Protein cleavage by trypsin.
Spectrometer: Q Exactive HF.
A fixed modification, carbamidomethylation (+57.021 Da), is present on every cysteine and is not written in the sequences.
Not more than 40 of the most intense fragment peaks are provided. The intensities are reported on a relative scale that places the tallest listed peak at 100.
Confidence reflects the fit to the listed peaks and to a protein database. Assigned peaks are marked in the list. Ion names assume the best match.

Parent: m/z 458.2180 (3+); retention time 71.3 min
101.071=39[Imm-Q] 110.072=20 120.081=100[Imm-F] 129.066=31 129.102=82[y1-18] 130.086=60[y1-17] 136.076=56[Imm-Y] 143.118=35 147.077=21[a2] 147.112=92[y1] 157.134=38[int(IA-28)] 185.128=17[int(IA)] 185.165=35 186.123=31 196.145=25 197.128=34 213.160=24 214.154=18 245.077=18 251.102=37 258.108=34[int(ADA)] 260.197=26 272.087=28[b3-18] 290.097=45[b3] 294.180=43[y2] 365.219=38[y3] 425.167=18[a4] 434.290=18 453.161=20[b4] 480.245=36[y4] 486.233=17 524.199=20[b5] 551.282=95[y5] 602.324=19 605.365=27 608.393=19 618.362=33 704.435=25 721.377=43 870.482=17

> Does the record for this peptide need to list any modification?
No modifications to list.

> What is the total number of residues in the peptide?
13 residues in total.

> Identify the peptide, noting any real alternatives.
SSDYAQGIADAFK, probability 99%